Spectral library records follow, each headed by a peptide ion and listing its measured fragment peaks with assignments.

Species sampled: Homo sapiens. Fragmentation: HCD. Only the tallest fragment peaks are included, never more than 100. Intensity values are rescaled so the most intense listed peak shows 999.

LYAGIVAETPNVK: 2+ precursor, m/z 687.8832
#1 (110.072,98)
#2 (120.081,174)
#3 (129.103,193) y(1)-H2O
#4 (130.087,127) y(1)-NH3
#5 (136.076,606) imm(Y)
#6 (143.118,118) internal-GI-CO
#7 (147.113,137) y(1)
#8 (157.097,55)
#9 (157.134,68)
#10 (171.113,123) internal-GI
#11 (173.129,44)
#12 (175.120,107)
#13 (183.077,66)
#14 (185.093,49)
#15 (185.165,134) internal-IV-CO
#16 (186.088,43)
#17 (187.144,43)
#18 (197.129,49)
#19 (200.103,116)
#20 (201.124,76)
#21 (203.121,49)
#22 (207.113,45) internal-YA-CO
#23 (212.103,112) internal-PN
#24 (213.160,76) internal-IV
#25 (214.155,54)
#26 (216.098,127)
#27 (233.166,75)
#28 (235.107,73) internal-YA
#29 (242.150,233) internal-AGI
#30 (246.181,53) y(2)
#31 (249.160,899) a(2)
#32 (277.155,551) b(2)
#33 (283.140,141)
#34 (292.129,177) internal-YAG
#35 (294.180,65)
#36 (301.151,108)
#37 (311.172,121) internal-PNV
#38 (317.221,61)
#39 (329.183,43)
#40 (341.218,92) internal-AGIV
#41 (345.218,67)
#42 (348.192,107) b(3)
#43 (355.235,98)
#44 (360.190,73)
#45 (367.198,46)
#46 (377.219,192) a(4)
#47 (385.206,63)
#48 (405.214,305) b(4)
#49 (416.257,48)
#50 (437.252,69)
#51 (440.252,80) y(4)-NH3
#52 (457.278,808) y(4)
#53 (459.263,59)
#54 (473.277,67)
#55 (484.333,55)
#56 (490.304,223)
#57 (503.265,42)
#58 (504.283,77)
#59 (518.305,80)
#60 (548.273,53)
#61 (552.278,50)
#62 (552.797,42)
#63 (557.773,95)
#64 (558.331,311) y(5)
#65 (601.776,63)
#66 (612.298,56)
#67 (618.316,79)
#68 (631.360,50)
#69 (658.418,61)
#70 (669.365,57)
#71 (711.369,49)
#72 (715.338,122)
#73 (740.394,50) y(7)-H2O
#74 (758.405,719) y(7)
#75 (760.403,67)
#76 (772.886,65)
#77 (819.446,178)
#78 (821.420,74)
#79 (821.908,54)
#80 (823.443,92)
#81 (823.944,155)
#82 (839.474,49)
#83 (847.429,77)
#84 (857.474,999) y(8)
#85 (860.452,47)
#86 (862.410,134)
#87 (948.476,163)
#88 (963.456,207)
#89 (970.558,107) y(9)
#90 (973.530,51)
#91 (977.490,49)
#92 (1027.580,392) y(10)
#93 (1061.554,56)
#94 (1092.501,157)
#95 (1098.618,536) y(11)
#96 (1114.546,53)
#97 (1162.610,144)
#98 (1195.609,46)
#99 (1261.675,119) y(12)
#100 (1277.595,64)
Match confidence: 99%

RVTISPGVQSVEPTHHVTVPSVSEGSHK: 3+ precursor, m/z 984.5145
#1 (110.071,922) imm(H)
#2 (129.102,202) y(1)-H2O
#3 (131.118,44)
#4 (138.055,47)
#5 (147.113,43) y(1)
#6 (168.065,137)
#7 (175.119,60)
#8 (178.052,49)
#9 (225.098,43) internal-SH
#10 (242.150,71)
#11 (266.161,68) y(2)-H2O
#12 (284.171,247) y(2)
#13 (308.171,44)
#14 (428.225,220) y(4)
#15 (473.223,42) internal-PTHH
#16 (483.325,45)
#17 (557.264,51) y(5)
#18 (557.341,148) b(5)
#19 (572.292,41) internal-PTHHV
#20 (644.296,146) y(6)
#21 (672.349,51)
#22 (682.347,127) y(13)²⁺
#23 (682.846,173) y(13)²⁺+i
#24 (750.876,118) y(14)²⁺
#25 (751.374,169) y(14)²⁺+i
#26 (772.414,72)
#27 (773.397,43)
#28 (780.920,192)
#29 (785.915,65) b(15)-H2O²⁺
#30 (794.924,237) b(15)²⁺
#31 (840.932,47) y(16)-H2O²⁺
#32 (841.443,54)
#33 (844.486,148)
#34 (849.456,303)
#35 (849.940,454) y(16)²⁺
#36 (863.453,730) b(16)²⁺
#37 (865.390,158)
#38 (898.980,135)
#39 (909.435,143) y(9)-H2O
#40 (912.989,580) b(17)²⁺
#41 (914.469,144) y(17)²⁺
#42 (926.467,42)
#43 (926.811,124)
#44 (927.156,86)
#45 (927.452,999) y(9)
#46 (929.439,158)
#47 (929.794,46)
#48 (930.471,59)
#49 (935.795,46)
#50 (936.140,159)
#51 (936.956,45)
#52 (938.532,52) b(9)
#53 (941.496,104)
#54 (941.822,305)
#55 (941.970,43)
#56 (954.500,206) b(18)-H2O²⁺
#57 (963.511,346) b(18)²⁺
#58 (966.820,42)
#59 (969.499,51)
#60 (971.409,50)
#61 (972.503,73)
#62 (973.166,155)
#63 (976.410,49)
#64 (978.518,621) parent-H2O³⁺
#65 (986.472,161)
#66 (991.531,61)
#67 (1004.036,358) b(19)-H2O²⁺
#68 (1013.050,457) b(19)²⁺
#69 (1026.516,200) y(10)
#70 (1037.438,60)
#71 (1058.428,119)
#72 (1109.533,53)
#73 (1124.637,54) b(11)
#74 (1125.639,57) b(11)+i
#75 (1127.563,650) y(11)
#76 (1129.552,55)
#77 (1189.613,51) b(23)-NH3²⁺
#78 (1198.101,52) y(23)²⁺
#79 (1226.635,406) y(12)
#80 (1227.621,169)
#81 (1253.685,592) b(12)
#82 (1255.661,141)
#83 (1262.633,102)
#84 (1291.666,69)
#85 (1325.668,62) b(26)-H2O²⁺
#86 (1326.166,178) b(26)-NH3²⁺
#87 (1334.678,65) b(26)²⁺
#88 (1335.167,144)
#89 (1345.672,43) y(13)-H2O
#90 (1359.536,66)
#91 (1363.690,221) y(13)
#92 (1364.675,169)
#93 (1434.736,48) b(14)-NH3
#94 (1451.797,227) b(14)
#95 (1452.775,53)
#96 (1488.592,156)
#97 (1588.852,218) b(15)
#98 (1589.810,148)
#99 (1601.678,47)
#100 (1602.645,51)
Match confidence: 99%